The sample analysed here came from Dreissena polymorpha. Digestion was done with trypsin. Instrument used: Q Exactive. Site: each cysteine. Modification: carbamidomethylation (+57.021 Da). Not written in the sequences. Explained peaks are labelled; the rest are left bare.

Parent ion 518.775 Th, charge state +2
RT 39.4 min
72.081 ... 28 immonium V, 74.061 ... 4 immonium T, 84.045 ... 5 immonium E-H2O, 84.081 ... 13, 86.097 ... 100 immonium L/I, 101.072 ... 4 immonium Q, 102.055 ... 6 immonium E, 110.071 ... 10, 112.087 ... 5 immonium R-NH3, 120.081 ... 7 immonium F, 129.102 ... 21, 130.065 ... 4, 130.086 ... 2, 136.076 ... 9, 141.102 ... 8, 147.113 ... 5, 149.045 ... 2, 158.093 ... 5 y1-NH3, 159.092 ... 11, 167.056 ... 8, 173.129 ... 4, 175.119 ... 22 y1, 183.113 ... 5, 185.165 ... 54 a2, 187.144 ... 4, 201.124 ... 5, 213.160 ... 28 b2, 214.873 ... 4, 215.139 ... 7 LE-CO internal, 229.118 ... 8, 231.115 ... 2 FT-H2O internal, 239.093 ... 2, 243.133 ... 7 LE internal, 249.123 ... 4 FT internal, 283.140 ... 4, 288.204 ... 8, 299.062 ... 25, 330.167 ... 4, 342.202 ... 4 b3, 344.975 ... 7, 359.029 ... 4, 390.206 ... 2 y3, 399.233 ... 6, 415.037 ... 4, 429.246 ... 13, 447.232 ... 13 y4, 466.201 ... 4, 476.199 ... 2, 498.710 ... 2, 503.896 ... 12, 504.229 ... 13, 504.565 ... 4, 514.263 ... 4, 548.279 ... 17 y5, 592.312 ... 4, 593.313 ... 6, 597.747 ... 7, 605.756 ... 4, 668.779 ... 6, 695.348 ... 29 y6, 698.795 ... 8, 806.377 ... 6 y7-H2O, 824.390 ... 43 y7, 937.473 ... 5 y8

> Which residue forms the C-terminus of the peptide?
That is arginine (R).

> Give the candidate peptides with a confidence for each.
VLEFTGSQR
Estimated confidence: very high
Could also be: n/a

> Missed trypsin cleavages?
There are none.

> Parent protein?
Uncharacterized protein (DPMN_139111, A0A9D4G540), residues 410 to 418.

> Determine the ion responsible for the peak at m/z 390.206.
mz=390.206; ion=y3; description=the last 3 residues (SQR), charge 1+

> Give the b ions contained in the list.
b2 and b3.